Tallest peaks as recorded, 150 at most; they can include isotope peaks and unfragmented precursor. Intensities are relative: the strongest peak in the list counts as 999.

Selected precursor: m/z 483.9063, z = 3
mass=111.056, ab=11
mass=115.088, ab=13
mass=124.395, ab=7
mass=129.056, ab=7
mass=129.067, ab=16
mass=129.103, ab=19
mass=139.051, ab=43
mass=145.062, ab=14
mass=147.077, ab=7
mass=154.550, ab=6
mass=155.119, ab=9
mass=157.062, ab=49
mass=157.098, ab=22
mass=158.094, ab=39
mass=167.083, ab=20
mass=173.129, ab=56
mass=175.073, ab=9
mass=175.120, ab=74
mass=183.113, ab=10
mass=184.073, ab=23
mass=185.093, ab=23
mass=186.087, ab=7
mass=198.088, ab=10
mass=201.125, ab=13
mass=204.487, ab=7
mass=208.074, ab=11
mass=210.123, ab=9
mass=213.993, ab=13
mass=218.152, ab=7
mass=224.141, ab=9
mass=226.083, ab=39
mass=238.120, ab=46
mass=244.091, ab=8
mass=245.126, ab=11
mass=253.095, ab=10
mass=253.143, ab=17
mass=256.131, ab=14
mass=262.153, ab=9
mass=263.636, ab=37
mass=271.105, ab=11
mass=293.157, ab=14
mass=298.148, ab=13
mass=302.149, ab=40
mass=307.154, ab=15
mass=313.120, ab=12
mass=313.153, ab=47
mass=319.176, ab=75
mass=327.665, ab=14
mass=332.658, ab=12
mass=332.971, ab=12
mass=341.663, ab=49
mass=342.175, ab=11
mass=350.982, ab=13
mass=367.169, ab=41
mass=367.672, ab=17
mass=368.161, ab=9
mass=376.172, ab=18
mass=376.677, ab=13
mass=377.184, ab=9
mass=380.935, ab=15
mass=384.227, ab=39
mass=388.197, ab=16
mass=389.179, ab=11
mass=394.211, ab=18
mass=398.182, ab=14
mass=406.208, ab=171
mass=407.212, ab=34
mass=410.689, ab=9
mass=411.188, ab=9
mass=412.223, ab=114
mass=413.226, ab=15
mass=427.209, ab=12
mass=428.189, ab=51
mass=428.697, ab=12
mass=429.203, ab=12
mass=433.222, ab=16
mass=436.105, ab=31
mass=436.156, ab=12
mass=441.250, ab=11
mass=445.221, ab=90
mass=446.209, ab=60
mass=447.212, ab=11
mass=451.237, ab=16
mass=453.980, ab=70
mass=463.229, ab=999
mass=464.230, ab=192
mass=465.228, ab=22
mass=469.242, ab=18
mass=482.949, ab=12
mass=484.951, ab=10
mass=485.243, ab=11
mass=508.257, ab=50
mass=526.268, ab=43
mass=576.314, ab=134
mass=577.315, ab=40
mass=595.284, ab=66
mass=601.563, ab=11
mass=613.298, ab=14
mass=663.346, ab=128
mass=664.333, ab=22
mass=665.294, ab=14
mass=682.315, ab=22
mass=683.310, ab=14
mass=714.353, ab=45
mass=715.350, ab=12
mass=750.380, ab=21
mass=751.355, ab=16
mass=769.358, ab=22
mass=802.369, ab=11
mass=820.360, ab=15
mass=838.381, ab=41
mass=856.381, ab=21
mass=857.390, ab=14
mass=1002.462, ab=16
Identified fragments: 175.120 is y1 +R | 262.153 is y2 +S | 319.176 is y3 +G | 406.208 is y4 +S | 463.229 is y5 +G | 576.314 is y6 +L | 663.346 is y7 +S | 750.380 is y8 +S | 185.093 is b2 +PS | 256.131 is b3 +A | 313.153 is b4 +G | 412.223 is b5 +V | 469.242 is b6 +G | 526.268 is b7 +G | 613.298 is b8 +S | 158.094 is y1-NH3 | 245.126 is y2-NH3 | 302.149 is y3-NH3 | 388.197 is y4-H2O | 389.179 is y4-NH3 | 445.221 is y5-H2O | 167.083 is b2-H2O | 238.120 is b3-H2O | 394.211 is b5-H2O | 451.237 is b6-H2O | 508.257 is b7-H2O | 595.284 is b8-H2O | 682.315 is b9-H2O | 769.358 is b10-H2O | 856.381 is b11-H2O | 157.098 is a2 | 384.227 is a5 | 441.250 is a6 | 129.067 is internal AG | 145.062 is internal GS | 147.077 is internal SS-CO | 157.062 is internal SS-H2O | 173.129 is internal SL-CO | 175.073 is internal SS | 183.113 is internal SL-H2O | 201.125 is internal SL | 407.212 is y4 13C | 413.226 is b5 13C | 464.230 is y5 13C | 577.315 is y6 13C | 857.390 is b11-H2O 13C
Suggested sequence: PSAGVGGSSSSLGSGSR
Confidence: 99%
Alternative assignments: n/a
Modified residues: none
Calculated mass: 1448.6855 Da
Precursor mass error: +7.9 ppm
Residues whose order the peaks leave open: P1-S2

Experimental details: The sample was taken from Homo sapiens. The digesting enzyme was trypsin. Which fragmentation method? HCD.